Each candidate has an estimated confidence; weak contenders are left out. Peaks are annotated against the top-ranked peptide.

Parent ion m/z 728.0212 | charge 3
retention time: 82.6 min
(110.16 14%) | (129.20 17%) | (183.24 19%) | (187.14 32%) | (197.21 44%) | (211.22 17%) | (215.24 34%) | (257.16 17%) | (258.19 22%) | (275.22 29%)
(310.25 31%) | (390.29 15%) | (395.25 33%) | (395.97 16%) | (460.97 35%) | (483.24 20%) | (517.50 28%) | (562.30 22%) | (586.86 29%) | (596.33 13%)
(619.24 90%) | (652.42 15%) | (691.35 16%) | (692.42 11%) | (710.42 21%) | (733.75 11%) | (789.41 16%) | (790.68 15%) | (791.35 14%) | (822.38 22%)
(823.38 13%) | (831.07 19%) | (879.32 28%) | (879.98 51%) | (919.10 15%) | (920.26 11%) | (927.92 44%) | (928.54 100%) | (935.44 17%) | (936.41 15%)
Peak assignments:
275.22	y2
390.29	y3
562.30	y5
691.35	y6
822.38	y7
935.44	y8
831.07	y15^2
879.32	y16^2
586.86	y16^3
927.92	y17^2
619.24	y17^3
215.24	b2
257.16	y2-H2O
258.19	y2-NH3
919.10	y17-H2O^2
197.21	b2-H2O
310.25	b3-H2O
187.14	a2
110.16	immonium H
823.38	y7 iso1
Candidate peptides:
1. LTLPPGATVEHMLMEGDDQK, probability 0.99
PTMs: none
Chemical formula: C93H152N24O32S2
Monoisotopic mass: 2181.0446 Da
Precursor error: -1.3 ppm
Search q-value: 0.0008
Measured neutral mass: 2181.042 Da
Order not fixed by the main ion series: L1-T2, G6-M12, G16-D17, Q19-K20

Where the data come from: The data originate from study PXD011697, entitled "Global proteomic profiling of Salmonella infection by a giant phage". Conditions of this sample: organism: Salmonella enterica serovar Typhimurium; material: cells; medium: M9CA medium with glucose. Enzyme: trypsin. Data were collected on Orbitrap Fusion Lumos. Fragment tolerance: 0.5 m/z.